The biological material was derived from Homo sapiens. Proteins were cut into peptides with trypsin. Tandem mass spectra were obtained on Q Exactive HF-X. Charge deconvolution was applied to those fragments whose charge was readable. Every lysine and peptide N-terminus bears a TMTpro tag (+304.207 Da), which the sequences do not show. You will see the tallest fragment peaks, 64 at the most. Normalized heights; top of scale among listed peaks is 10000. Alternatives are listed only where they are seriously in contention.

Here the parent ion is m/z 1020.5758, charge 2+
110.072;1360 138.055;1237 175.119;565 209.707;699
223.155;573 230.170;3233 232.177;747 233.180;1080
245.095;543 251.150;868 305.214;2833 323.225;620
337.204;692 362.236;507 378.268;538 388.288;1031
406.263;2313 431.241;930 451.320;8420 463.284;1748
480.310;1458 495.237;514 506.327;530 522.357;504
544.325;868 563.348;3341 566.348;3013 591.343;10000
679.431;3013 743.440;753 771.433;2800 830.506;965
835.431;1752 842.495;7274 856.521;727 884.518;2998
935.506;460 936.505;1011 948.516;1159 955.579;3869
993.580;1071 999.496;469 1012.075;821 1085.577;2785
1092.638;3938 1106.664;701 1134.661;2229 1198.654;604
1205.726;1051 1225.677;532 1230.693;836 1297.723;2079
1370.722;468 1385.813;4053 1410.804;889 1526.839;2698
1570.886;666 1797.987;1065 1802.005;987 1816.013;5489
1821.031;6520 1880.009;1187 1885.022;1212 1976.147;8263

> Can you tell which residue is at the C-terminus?
Lysine [K].

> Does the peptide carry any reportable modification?
Yes - oxidation on M5.

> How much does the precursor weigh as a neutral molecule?
The neutral mass is 2039.137 Da, from (m/z − 1.00728) × 2.

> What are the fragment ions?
{"y1": 451.320, "y2": 566.348, "y3": 679.431, "y4": 842.495, "y5": 955.579, "y6": 1092.638, "y7": 1205.726, "b1": 406.263, "b2": 463.284, "b3": 591.343, "b5": 835.431, "b6": 948.516, "b7": 1085.577, "b8": 1198.654, "y9-CH4SO": 1385.813, "y11-CH4SO": 1570.886, "b5-CH4SO": 771.433, "b6-CH4SO": 884.518, "b8-CH4SO": 1134.661, "b9-CH4SO": 1297.723, "b10-CH4SO": 1410.804, "a1": 378.268, "a3": 563.348, "int(IH-CO)": 223.155, "int(PM[Oxidation])": 245.095, "int(IH)": 251.150, "int(PM[Oxidation]IH)": 495.237, "immonium H": 110.072, "whole tag": 305.214}

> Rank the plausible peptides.
TGQPM[Oxidation]IHIYLDK - almost certain, 99%